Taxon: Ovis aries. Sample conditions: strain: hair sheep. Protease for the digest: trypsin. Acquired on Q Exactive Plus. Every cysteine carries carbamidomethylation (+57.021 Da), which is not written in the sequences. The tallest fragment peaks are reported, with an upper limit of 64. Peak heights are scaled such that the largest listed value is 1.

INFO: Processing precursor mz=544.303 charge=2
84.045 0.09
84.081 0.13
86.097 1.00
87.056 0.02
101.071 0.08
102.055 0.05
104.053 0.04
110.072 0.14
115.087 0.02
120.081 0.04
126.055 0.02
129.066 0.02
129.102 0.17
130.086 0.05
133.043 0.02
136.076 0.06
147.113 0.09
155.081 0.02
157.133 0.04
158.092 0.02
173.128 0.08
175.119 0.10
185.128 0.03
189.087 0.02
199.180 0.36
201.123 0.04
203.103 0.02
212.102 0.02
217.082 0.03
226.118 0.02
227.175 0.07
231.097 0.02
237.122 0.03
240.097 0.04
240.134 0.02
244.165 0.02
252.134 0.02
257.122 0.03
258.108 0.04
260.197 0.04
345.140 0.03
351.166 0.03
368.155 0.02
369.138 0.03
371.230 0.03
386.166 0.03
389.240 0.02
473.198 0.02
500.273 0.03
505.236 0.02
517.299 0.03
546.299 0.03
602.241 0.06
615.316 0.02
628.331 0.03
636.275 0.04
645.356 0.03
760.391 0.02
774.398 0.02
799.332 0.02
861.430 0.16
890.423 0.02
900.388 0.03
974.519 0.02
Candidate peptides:
#1 LLSEQQEIK: 99%
Mods: none; Theoretical neutral mass: 1086.5921 Da; Intensity explained: 74%; Bonds covered: 8 of 8; Neutral mass: 1086.591 Da; Stretches of unproven order: none
Assigned peaks:
| m/z | ion |
|---|---|
| 147.113 | y1 |
| 260.197 | y2 |
| 389.240 | y3 |
| 517.299 | y4 |
| 645.356 | y5 |
| 774.398 | y6 |
| 861.430 | y7 |
| 974.519 | y8 |
| 227.175 | b2 |
| 129.102 | y1-H2O |
| 130.086 | y1-NH3 |
| 371.230 | y3-H2O |
| 500.273 | y4-NH3 |
| 628.331 | y5-NH3 |
| 199.180 | a2 |
| 173.128 | int LS-CO |
| 189.087 | int SE-CO |
| 201.123 | int LS |
| 217.082 | int SE |
| 240.097 | int EQ-H2O |
| 257.122 | int QQ |
| 258.108 | int EQ |
| 345.140 | int SEQ |
| 368.155 | int EQQ-H2O |
| 386.166 | int EQQ |
| 473.198 | int SEQQ |
| 84.045 | immonium E-H2O |
| 84.081 | immonium K-NH3 |
| 86.097 | immonium L/I |
| 101.071 | immonium Q |
| 102.055 | immonium E |